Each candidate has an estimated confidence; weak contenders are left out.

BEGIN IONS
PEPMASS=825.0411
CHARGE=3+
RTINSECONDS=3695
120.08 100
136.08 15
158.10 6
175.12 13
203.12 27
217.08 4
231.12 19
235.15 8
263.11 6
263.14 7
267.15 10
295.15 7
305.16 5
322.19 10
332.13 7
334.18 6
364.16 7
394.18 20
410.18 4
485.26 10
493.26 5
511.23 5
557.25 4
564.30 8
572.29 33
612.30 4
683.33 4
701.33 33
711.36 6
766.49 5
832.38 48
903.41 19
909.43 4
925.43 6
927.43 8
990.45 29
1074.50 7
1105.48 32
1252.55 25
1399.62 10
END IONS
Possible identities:
#1 MVYVAFSEFFFDSAMESYFR, 0.99
Mods: none
Calculated mass: 2472.0806 Da
Explained intensity: 96%
Source protein: Phospholipid transfer protein (PLTP, P55058)
Protein positions: 263-282
Annotated peaks:
m/z 120.08: Imm-F
m/z 136.08: Imm-Y
m/z 175.12: y1
m/z 203.12: a2
m/z 217.08: int. SE
m/z 231.12: b2
m/z 235.15: int. VY-CO
m/z 263.11: int. FD
m/z 263.14: int. VY
m/z 267.15: int. FF-CO
m/z 295.15: int. FF
m/z 305.16: y2-NH3
m/z 322.19: y2
m/z 332.13: int. AME
m/z 334.18: int. YVA
m/z 364.16: int. FSE
m/z 394.18: b3
m/z 410.18: int. FFD
m/z 485.26: y3
m/z 511.23: int. FSEF
m/z 557.25: int. FFFD
m/z 564.30: b5
m/z 572.29: y4
m/z 683.33: y5-H2O
m/z 701.33: y5
m/z 711.36: b6
m/z 832.38: y6
m/z 903.41: y7
m/z 909.43: b8-H2O
m/z 927.43: b8
m/z 990.45: y8
m/z 1074.50: b9
m/z 1105.48: y9
m/z 1252.55: y10
m/z 1399.62: y11

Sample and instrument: Source organism: Homo sapiens. Protein digestion was performed with trypsin. Fragmentation by HCD.